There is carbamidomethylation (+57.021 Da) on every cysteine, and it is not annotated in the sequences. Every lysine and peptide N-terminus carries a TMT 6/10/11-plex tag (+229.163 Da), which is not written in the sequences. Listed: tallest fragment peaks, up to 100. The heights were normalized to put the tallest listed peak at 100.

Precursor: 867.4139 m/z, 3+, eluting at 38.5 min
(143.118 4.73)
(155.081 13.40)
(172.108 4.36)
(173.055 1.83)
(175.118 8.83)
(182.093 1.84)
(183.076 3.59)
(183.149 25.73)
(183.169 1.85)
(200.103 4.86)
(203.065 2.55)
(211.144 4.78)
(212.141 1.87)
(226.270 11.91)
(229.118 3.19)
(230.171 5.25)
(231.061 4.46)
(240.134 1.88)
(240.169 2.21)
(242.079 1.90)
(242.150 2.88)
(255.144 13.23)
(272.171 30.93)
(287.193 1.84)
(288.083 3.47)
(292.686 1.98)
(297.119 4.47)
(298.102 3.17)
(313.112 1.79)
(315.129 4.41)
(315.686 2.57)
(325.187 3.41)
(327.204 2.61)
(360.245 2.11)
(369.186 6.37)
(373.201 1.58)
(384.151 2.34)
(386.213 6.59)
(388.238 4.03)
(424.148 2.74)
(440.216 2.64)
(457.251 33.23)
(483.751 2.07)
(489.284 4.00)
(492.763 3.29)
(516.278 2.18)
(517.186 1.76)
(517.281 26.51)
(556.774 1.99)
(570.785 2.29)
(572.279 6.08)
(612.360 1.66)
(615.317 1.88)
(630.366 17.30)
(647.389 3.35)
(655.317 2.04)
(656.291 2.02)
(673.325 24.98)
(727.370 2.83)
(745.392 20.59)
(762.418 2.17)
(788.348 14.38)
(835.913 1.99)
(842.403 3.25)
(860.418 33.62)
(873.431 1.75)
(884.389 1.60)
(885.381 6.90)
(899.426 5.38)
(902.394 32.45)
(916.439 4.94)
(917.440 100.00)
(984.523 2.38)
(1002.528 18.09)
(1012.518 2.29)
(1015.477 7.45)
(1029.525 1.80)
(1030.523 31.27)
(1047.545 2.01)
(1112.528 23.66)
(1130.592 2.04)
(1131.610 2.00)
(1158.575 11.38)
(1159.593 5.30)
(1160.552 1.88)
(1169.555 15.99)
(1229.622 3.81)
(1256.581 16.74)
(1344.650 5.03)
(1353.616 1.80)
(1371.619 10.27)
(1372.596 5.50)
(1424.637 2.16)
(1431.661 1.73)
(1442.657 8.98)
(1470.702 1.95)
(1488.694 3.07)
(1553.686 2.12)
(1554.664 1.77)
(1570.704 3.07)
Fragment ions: 175.12 is y1 +R; 272.17 is y2 +P; 386.21 is y3 +N; 457.25 is y4 +A; 572.28 is y5 +D; 673.33 is y6 +T; 788.35 is y7 +D; 902.39 is y8 +N; 1015.48 is y9 +I; 1112.53 is y10 +P; 556.77 is y10++; 1169.56 is y11 +G; 1256.58 is y12 +S; 1371.62 is y13 +D; 1442.66 is y14 +A; 1570.70 is y15 +Q; 842.40 is y16++ +I; 287.19 is b1 +G; 388.24 is b2 +T; 517.28 is b3 +E; 630.37 is b4 +L; 745.39 is b5 +D; 860.42 is b6 +D; 917.44 is b7 +G; 1030.52 is b8 +I; 1158.58 is b9 +Q; 1229.62 is b10 +A; 1344.65 is b11 +D; 1431.66 is b12 +S; 1488.69 is b13 +G; 255.14 is y2-NH3; 369.19 is y3-NH3; 655.32 is y6-H2O; 656.29 is y6-NH3; 884.39 is y8-H2O; 885.38 is y8-NH3; 1353.62 is y13-H2O; 1424.64 is y14-H2O; 1553.69 is y15-NH3; 612.36 is b4-H2O; 899.43 is b7-H2O; 1012.52 is b8-H2O; 1470.70 is b13-H2O; 360.25 is a2; 489.28 is a3; 1002.53 is a8; 1130.59 is a9; 155.08 is internal-GP; 172.11 is internal-QA-CO; 173.06 is internal-DG; 183.15 is internal-PI-CO; 200.10 is internal-QA; 203.07 is internal-DS; 211.14 is internal-PI; 229.12 is internal-LD; 231.06 is internal-DD; 242.15 is internal-IQ; 288.08 is internal-DDG; 315.13 is internal-QAD; 325.19 is internal-PIN; 440.22 is internal-PIND; 230.17 is intact tag
Best match: GTELDDGIQADSGPINDTDANPR (prob. 99%)
Mods: only the fixed ones
Elemental formula: C103[13C]4H171N30[15N]O44
Calculated mass: 2599.2201 Da
Precursor mass error: -0.1 ppm
Share of listed intensity explained: 86%
Bonds covered: 22 of 22
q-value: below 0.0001
Protein match: Caspase-7 (CASP7, P55210)
Location: 188-210
Species: Homo sapiens
Measured neutral mass: 2599.220 Da
Stretches of unproven order: none

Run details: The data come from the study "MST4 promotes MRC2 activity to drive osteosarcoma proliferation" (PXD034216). Taxonomy: Homo sapiens. Sample details: strain: SaOS-2; material: osteosarcoma cells; tmt mix: MST4 overexpression and empty vector control, three replicates each. Proteins were proteolysed with trypsin. Setup: Orbitrap Fusion, HCD.